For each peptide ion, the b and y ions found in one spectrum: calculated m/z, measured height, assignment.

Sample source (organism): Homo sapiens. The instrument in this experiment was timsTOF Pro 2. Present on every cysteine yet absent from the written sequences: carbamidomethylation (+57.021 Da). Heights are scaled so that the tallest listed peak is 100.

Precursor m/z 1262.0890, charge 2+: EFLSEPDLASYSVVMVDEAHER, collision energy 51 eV
441.220 19 y3
606.277 57 b5
641.300 78 y5
986.436 41 y8
1085.504 100 y9
1184.573 20 y10
1271.605 72 y11
1537.742 81 b14
1592.737 46 y14

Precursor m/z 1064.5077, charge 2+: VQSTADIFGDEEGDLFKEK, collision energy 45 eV
487.251 62 b5
602.278 61 b6
715.362 46 b7
836.451 51 y7
862.430 72 b8
919.452 100 b9
965.494 12 y8
1163.521 31 b11
1266.585 18 y11
1349.586 45 b13
1413.653 14 y12
1526.737 35 y13

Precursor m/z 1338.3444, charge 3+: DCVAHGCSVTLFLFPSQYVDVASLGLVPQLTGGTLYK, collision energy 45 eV
423.260 32 y3
493.695 46 b9++
524.308 21 y4
539.301 23 y10++
581.329 19 y5
583.229 42 b5
588.835 37 y11++
638.351 8 y6
674.295 9 b12++
730.837 53 b13++
739.398 32 y7
773.946 23 y15++
804.371 22 b14++
852.483 16 y8
887.313 21 b8
980.541 24 y9
986.382 45 b9
1041.974 40 b18++
1077.594 100 y10
1087.430 30 b10
1091.508 10 b19++
1149.022 30 b20++
1176.662 48 y11
1198.556 28 b21++
1200.514 15 b11
1203.649 33 y23++
1234.075 8 b22++
1277.184 8 y24++
1277.591 10 b23++
1289.746 9 y12
1333.726 8 y25++
1334.133 38 b24++
1346.768 45 y13
1347.582 29 b12
1362.643 24 b25++
1407.260 8 y26++
1419.186 41 b26++
1459.852 33 y14
1460.666 38 b13
1463.802 52 y27++
1468.720 88 b27++
1514.326 29 y28++
1546.884 41 y15
1581.275 35 b29++
1607.734 11 b14
1617.921 18 y16
1637.817 18 b30++
1688.341 43 b31++

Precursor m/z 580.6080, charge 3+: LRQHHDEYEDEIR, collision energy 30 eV
394.202 100 b6++
532.273 12 y4
535.310 47 b4
603.257 30 y9++
604.776 63 b9++
662.289 76 b10++
672.369 66 b5
1068.448 41 y8

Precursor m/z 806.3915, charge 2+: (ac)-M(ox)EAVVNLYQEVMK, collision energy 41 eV
190.053 11 b1
278.153 15 y2
319.096 100 b2
377.222 14 y3
390.133 69 b3
489.201 37 b4
506.264 20 y4
588.270 15 b5
634.323 11 y5
797.386 20 y6
815.397 18 b7
910.470 13 y7
1024.513 40 y8
1123.582 29 y9
1222.650 16 y10
1235.561 25 b10
1293.687 8 y11
1422.730 12 y12

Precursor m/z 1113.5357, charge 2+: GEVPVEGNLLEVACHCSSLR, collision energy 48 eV
383.193 46 b4
462.267 98 y4
482.261 71 b5
611.304 77 b6
622.298 26 y5
759.357 39 y6
895.452 36 b9
919.387 39 y7
990.424 43 y8
1008.536 80 b10
1089.493 36 y9
1137.579 100 b11
1218.535 18 y10
1236.647 23 b12
1331.620 84 y11
1615.768 34 y14

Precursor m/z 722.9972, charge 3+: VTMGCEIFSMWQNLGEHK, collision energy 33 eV
284.172 100 y2
470.236 44 y4
506.254 70 y8++
571.774 74 y9++
583.320 26 y5
615.290 47 y10++
678.259 83 b6
688.824 14 y11++
697.363 78 y6
745.366 12 y12++
791.343 26 b7
825.421 12 y7
889.903 15 y14++
918.414 28 y15++
983.934 36 y16++
1011.501 89 y8
1025.443 84 b9
1034.458 99 y17++
1142.541 57 y9
1229.573 12 y10
1376.642 33 y11

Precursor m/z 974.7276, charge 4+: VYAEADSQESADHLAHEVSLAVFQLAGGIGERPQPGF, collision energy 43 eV
223.108 54 y2
263.139 28 b2
320.160 73 y3
334.176 46 b3
463.219 55 b4
500.764 21 y9++
529.275 19 y10++
534.256 12 b5
545.272 14 y5
557.786 22 y11++
593.304 25 y12++
649.283 25 b6
701.373 30 y6
713.875 46 y14++
736.315 20 b7
830.416 27 y7
862.879 21 b16++
864.373 17 b8
872.462 28 y17++
887.437 100 y8
927.400 13 b17++
976.935 15 b18++
993.416 7 b9
1000.521 25 y9
1020.451 9 b19++
1057.542 7 y10
1076.993 13 b20++
1112.511 46 b21++
1114.564 58 y11
1162.046 98 b22++
1185.601 33 y12
1235.580 27 b23++
1266.512 15 b12
1298.685 27 y13
1299.609 12 b24++
1356.151 21 b25++
1391.670 6 b26++
1403.571 27 b13
1420.180 35 b27++
1448.691 15 b28++
1580.794 6 y30++
1587.692 6 b15

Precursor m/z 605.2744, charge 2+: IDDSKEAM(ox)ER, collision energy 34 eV
344.145 52 b3
431.177 29 b4
522.234 87 y4
559.272 23 b5
651.277 77 y5
688.315 100 b6
759.352 21 b7
779.372 73 y6
866.404 10 y7
906.387 23 b8
981.431 10 y8
1096.458 29 y9

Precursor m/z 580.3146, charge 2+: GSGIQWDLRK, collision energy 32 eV
303.214 17 y2
315.166 37 b4
416.298 100 y3
443.225 13 b5
531.325 42 y4
629.304 25 b6
717.404 45 y5
845.463 65 y6
1015.568 12 y8

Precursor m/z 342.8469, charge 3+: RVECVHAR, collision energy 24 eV
246.156 47 y2
256.177 75 b2
383.215 52 y3
385.219 100 b3
545.250 37 b4
642.314 48 y5
870.425 43 y7